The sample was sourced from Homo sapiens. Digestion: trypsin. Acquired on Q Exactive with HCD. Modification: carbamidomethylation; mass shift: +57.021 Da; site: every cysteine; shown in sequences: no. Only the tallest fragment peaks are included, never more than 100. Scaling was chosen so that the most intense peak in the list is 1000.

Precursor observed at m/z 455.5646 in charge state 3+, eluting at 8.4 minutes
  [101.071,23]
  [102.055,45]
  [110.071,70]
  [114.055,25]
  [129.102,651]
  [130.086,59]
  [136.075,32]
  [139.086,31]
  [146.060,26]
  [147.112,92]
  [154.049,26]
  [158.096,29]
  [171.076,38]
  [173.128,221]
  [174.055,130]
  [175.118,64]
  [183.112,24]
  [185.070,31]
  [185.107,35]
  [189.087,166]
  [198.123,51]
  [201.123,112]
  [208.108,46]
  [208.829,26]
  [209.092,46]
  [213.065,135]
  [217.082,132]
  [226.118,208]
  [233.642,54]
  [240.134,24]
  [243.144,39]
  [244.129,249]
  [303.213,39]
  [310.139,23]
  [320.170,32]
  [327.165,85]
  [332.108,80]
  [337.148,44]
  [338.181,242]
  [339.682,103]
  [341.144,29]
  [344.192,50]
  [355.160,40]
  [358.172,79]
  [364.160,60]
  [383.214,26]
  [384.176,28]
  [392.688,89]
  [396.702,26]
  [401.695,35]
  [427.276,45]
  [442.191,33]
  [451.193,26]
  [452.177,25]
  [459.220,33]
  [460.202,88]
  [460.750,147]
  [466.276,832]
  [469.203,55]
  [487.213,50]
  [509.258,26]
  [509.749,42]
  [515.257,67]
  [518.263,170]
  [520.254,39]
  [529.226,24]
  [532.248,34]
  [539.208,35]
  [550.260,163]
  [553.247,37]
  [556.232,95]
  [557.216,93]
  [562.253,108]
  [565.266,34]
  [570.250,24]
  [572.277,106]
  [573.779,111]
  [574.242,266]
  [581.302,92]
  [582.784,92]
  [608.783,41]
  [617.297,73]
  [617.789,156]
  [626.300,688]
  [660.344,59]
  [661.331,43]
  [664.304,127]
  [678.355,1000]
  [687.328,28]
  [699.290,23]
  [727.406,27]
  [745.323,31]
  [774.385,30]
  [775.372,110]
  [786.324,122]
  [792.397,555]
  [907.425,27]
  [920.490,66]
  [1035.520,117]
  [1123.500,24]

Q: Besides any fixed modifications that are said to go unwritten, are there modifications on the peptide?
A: None.

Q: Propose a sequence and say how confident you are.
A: ISEDKNPDYRK
Posterior probability: 99%
Other contenders: nothing close

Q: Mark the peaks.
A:
y5	678.355
y3	466.276
y10^2	626.300
y1-H2O	129.102
y6	792.397
DK internal	244.129
a2	173.128
y8^2	518.263
SE-CO internal	189.087
y10-NH3^2	617.789
y7^2	460.750
SE internal	217.082
y8	1035.520
b2	201.123
y9-H2O^2	573.779
y6-NH3	775.372
y5^2	339.682
y9^2	582.784
y4	581.302
y1	147.112
SEDK internal	460.202
SED internal	332.108
DKN internal	358.172
y10-H2O^2	617.297
y7	920.490
y1-NH3	130.086
y5-H2O	660.344
y3^2	233.642
EDKN internal	487.213
immonium E	102.055
y5-NH3	661.331
y8-NH3^2	509.749
KN internal	243.144
y2	303.213
PDYR internal	532.248
immonium Y	136.075
YR internal	320.170
y6-H2O	774.385
b6	687.328
y6^2	396.702
y8-H2O^2	509.258
b2-H2O	183.112

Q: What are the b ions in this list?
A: b2 and b6.

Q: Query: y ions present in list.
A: y1, y2, y3, y4, y5, y6, y7, y8, y9 and y10.

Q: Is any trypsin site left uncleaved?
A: missed=2; after K5 and R10.